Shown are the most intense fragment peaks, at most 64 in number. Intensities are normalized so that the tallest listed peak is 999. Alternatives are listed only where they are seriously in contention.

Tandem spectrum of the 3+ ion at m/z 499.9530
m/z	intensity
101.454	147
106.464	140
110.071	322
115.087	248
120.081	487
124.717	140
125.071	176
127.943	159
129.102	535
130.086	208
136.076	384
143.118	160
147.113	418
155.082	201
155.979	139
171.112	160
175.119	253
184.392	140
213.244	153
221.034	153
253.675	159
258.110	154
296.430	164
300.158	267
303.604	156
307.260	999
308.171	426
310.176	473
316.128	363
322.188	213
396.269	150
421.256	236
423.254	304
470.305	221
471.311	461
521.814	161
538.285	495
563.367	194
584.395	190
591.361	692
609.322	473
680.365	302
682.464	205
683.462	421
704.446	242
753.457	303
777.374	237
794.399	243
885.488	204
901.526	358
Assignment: VAHLLGLNAADLYK
Certainty: very high
Competing matches: none in contention
Molecular formula: C69H112N18O19 | Share of listed intensity explained: 48% | Bond coverage: 11 of 13 | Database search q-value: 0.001 | Precursor neutral mass: 1496.837 Da | Order not fixed by the main ion series: V1-A2, L5-G6
Fragment ions: 147.113 [y1], 310.176 [y2], 423.254 [y3], 538.285 [y4], 609.322 [y5], 680.365 [y6], 794.399 [y7], 171.112 [b2], 308.171 [b3], 421.256 [b4], 591.361 [b6], 704.446 [b7], 129.102 [y1-H2O], 130.086 [y1-NH3], 777.374 [y7-NH3], 143.118 [a2], 563.367 [a6], 258.110 [int. AAD], 322.188 [int. AHL], 110.071 [Imm-H], 136.076 [Imm-Y]

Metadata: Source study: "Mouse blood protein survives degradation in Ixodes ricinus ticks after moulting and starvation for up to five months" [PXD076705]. The biological source of the sample is Ixodes ricinus. Conditions of this sample: material: whole tick protein extract (pooled ticks). The proteins were cleaved with trypsin. Precursors were fragmented using HCD; instrument: Q Exactive HF.